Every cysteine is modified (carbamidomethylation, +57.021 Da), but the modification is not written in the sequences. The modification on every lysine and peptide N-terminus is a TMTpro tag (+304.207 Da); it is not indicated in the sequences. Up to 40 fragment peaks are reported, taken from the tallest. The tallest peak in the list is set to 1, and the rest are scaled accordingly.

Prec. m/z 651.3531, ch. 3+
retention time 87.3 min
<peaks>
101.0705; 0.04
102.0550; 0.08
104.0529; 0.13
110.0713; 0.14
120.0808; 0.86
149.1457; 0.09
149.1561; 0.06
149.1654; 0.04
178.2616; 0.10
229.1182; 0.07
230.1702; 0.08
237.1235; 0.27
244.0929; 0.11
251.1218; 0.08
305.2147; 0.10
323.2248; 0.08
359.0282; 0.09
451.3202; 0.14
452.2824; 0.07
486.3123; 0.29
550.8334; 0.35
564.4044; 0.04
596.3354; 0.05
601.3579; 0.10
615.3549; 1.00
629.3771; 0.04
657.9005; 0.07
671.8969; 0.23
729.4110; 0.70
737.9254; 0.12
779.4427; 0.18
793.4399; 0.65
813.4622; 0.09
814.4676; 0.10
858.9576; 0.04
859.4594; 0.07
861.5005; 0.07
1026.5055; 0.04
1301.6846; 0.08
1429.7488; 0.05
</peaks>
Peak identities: {"629.3771": "y5", "813.4622": "y7 +PS", "596.3354": "b2 +YQ", "1026.5055": "b6", "101.0705": "Imm-Q", "120.0808": "Imm-F", "305.2147": "cleaved tag"}
ID: YQLSDDLPSPLPFR
Confidence: highly likely, 90%
Elemental formula: C84[13C]7H139N19[15N]2O26 | Monoisotopic mass: 1951.0376 Da | Cleavages seen: 4 of 13

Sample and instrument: Sample from Mus musculus. The sample: material: heart. Digest: trypsin. MS instrument: Orbitrap Fusion Lumos | fragmentation: HCD.